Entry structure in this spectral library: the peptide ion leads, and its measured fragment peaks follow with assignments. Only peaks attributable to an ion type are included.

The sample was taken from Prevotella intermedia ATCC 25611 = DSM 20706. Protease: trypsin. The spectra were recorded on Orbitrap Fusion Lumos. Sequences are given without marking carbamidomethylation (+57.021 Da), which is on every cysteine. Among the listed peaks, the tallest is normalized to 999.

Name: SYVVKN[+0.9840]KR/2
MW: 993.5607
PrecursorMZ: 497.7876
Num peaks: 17
84.080 50 immonium K-NH3
136.075 48 immonium Y
175.119 240 y1
223.108 734 a2
228.170 66 internal-VK
251.103 845 b2
273.672 67 y4^2
303.214 999 y2
323.207 51 y5^2
350.171 463 b3
372.740 347 y6^2
418.241 368 y3
454.273 121 y7^2
546.336 391 y4
645.404 403 y5
692.361 158 b6
744.473 343 y6
Match confidence: very high, 99%